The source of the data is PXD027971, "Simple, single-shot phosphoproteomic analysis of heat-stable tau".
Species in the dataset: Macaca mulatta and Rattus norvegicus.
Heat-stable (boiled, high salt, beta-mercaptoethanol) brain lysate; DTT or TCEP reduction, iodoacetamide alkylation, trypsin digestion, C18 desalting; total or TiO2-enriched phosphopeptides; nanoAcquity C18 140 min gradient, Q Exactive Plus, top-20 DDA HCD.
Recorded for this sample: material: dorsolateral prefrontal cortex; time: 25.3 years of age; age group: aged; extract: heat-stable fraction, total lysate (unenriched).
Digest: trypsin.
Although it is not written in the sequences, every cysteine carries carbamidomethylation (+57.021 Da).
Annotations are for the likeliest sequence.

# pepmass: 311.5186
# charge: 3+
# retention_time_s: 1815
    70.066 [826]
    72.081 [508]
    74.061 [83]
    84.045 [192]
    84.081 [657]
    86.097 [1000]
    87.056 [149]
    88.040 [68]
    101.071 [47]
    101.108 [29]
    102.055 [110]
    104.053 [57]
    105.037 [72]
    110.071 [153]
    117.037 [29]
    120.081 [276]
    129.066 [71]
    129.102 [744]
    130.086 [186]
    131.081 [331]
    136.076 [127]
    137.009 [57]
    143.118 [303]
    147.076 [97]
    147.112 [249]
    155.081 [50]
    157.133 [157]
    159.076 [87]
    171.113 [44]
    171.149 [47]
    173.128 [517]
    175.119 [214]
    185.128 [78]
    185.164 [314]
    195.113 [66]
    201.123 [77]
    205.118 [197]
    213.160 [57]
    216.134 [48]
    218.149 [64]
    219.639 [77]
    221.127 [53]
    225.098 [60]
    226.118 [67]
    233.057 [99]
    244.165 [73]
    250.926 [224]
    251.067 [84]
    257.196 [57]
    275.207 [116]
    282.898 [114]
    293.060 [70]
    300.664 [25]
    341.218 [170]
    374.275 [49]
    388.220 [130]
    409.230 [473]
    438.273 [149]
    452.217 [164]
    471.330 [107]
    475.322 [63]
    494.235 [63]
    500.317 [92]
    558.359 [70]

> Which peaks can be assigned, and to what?
immonium P 70.066
immonium V 72.081
y1^2 74.061
immonium K-NH3 84.081
immonium L/I 86.097
immonium K 101.108
y1-H2O 129.102
y1-NH3 130.086
y1 147.112
a2 173.128
b2 201.123
y2-H2O 257.196
y2 275.207
y3 374.275
y4 471.330
y5 558.359

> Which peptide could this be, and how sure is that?
SLSSSPVKK, very strong, 99%